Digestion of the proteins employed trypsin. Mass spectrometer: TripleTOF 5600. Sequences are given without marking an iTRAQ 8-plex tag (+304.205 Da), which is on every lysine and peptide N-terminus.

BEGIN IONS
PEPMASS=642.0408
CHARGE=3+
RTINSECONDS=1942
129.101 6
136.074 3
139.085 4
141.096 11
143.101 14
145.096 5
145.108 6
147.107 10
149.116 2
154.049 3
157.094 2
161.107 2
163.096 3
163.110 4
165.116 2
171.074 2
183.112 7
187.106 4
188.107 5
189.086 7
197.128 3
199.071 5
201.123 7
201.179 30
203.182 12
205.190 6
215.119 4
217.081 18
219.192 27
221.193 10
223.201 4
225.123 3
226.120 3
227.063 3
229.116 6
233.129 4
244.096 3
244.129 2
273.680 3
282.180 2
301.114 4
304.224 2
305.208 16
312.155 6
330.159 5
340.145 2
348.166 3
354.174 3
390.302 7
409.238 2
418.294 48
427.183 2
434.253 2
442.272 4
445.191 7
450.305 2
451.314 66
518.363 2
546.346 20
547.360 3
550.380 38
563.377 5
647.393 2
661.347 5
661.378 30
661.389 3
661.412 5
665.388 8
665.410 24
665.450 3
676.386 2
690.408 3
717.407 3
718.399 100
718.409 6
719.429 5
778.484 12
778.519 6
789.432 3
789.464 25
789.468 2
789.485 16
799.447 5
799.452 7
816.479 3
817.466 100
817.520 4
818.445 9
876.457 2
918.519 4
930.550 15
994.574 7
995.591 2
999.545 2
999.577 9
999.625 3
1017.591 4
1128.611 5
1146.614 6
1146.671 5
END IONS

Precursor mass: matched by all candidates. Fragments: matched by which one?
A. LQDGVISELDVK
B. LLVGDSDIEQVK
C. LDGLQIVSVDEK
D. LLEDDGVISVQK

Best fit: A
The b and y ions that match come to 13 for A, 3 for B, 2 for C and 2 for D.

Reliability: 99%
Annotation:
mz,ion
718.40,b4
817.47,b5
451.31,y1
418.29,b1
550.38,y2
661.38,b3
665.41,y3
546.35,b2
217.08,internal SE
305.21,whole tag
930.55,b6
778.48,y4
999.58,b7-H2O
183.11,internal IS-H2O
201.12,internal IS
994.57,y6
189.09,internal SE-CO
799.45,b5-H2O
390.30,a1
445.19,internal SELD
229.12,internal LD
129.10,internal GV-CO
1146.61,b8
1128.61,b8-H2O
199.07,internal SE-H2O
1017.59,b7
301.11,internal QDG
690.41,a4
789.47,a5
518.36,a2
647.39,y3-H2O
157.09,internal GV